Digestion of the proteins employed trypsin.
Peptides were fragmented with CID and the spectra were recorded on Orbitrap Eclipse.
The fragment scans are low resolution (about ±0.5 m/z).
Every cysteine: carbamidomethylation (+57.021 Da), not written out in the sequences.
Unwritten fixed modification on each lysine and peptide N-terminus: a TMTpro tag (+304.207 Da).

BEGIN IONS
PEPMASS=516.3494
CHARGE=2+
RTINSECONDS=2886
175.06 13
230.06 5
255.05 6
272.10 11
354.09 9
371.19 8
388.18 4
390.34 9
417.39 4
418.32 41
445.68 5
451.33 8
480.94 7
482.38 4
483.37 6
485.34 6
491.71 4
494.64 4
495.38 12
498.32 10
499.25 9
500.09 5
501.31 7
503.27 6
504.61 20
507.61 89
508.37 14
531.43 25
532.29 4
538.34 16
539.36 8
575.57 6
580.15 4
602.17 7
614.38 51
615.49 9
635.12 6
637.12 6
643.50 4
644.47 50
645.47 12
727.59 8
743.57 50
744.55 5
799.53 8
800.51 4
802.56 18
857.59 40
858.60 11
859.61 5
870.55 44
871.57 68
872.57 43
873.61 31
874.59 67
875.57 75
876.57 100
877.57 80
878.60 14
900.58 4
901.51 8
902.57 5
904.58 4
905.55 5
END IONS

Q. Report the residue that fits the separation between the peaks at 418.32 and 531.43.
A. The gap amounts to 113.11; the matching residue is leucine or isoleucine (L/I) at residue mass 113.08.

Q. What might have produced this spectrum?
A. ILLVGGR
Confidence: near certain, 99%
Next best: -

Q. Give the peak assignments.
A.
- y1, 175.06
- y4, 388.18
- y5, 501.31
- y6, 614.38
- b1, 418.32
- b2, 531.43
- b3, 644.47
- b4, 743.57
- b6, 857.59
- y3-NH3, 272.10
- y4-NH3, 371.19
- a1, 390.34
- p-H2O++, 507.61
- b2 iso1, 532.29
- y6 iso1, 615.49
- b3 iso1, 645.47
- b4 iso1, 744.55
- b6 iso1, 858.60